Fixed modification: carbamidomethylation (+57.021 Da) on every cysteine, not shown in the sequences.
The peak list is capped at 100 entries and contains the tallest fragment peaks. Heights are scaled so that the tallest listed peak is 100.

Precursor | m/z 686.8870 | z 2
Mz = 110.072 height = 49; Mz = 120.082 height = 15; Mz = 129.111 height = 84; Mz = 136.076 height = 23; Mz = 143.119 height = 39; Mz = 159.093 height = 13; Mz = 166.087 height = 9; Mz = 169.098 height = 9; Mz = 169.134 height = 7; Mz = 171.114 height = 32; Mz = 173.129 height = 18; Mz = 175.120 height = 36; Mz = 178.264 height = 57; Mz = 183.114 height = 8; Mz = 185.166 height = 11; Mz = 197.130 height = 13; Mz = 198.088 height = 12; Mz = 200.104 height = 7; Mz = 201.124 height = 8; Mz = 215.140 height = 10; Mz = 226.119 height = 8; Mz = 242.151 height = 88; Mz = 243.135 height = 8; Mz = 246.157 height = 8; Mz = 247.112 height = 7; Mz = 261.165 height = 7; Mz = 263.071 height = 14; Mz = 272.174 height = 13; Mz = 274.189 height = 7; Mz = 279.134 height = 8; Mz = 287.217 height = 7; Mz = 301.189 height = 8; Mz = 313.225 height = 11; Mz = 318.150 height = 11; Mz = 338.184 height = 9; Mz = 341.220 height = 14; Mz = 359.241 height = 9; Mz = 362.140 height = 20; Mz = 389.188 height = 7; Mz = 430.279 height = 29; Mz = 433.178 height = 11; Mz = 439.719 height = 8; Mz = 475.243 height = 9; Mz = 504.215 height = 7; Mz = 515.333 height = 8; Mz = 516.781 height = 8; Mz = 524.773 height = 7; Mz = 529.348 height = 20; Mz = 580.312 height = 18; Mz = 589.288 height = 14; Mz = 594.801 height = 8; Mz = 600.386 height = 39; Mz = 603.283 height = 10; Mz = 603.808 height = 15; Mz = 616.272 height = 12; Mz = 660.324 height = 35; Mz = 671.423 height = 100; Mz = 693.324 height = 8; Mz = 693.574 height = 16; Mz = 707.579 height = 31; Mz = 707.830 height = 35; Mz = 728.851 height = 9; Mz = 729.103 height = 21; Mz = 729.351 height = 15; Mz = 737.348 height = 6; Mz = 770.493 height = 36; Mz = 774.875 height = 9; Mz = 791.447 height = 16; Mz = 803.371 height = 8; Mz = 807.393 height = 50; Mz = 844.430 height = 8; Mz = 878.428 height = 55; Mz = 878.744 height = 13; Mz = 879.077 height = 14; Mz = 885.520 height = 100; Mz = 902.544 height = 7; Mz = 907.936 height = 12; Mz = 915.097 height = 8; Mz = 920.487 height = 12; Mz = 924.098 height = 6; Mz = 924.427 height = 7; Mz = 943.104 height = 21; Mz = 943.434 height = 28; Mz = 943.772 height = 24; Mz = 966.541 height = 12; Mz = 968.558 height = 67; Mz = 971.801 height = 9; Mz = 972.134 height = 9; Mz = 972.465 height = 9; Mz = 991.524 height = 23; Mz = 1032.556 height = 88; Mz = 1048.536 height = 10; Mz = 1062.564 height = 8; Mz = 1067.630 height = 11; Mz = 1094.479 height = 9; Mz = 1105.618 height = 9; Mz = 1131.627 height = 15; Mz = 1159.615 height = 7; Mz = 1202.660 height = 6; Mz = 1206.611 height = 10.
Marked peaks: y1 at 175.120 | y2 at 246.157 | y3 at 359.241 | y4 at 430.279 | y5 at 529.348 | y6 at 600.386 | y7 at 671.423 | y8 at 770.493 | y9 at 885.520 | y10 at 1032.556 | y10(2+) at 516.781 | y11 at 1131.627 | y12 at 1202.660 | b2 at 171.114 | b3 at 242.151 | b4 at 341.220 | b6 at 603.283 | b9 at 844.430 | y10-CH4SO at 968.558 | y11-CH4SO at 1067.630 | a2 at 143.119 | a4 at 313.225 | int AVM(+15.99) at 318.150 | int VM(+15.99)D at 362.140 | int AVM(+15.99)D at 433.178
Match: GLAVM(+15.99)DVAAVALAR, 0.99
Modifications: oxidation on M5
Theoretical neutral mass: 1371.7544 Da
Intensity explained: 42%
Protein: Uridylate kinase (pyrH, Q2K8Y5)
Location: 194-207
Organism: Rhizobium etli
Order taken from the database: G1-L2

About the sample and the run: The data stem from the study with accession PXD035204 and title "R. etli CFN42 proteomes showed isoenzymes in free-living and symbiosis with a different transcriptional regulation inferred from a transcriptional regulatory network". The sample derives from Rhizobium etli CFN 42. Experimental condition: strain: CFN42; material: bacteroids from root nodules; setting: symbiosis with Phaseolus vulgaris; time: 18 days post-inoculation. Digest: trypsin. Setup: LTQ, HCD.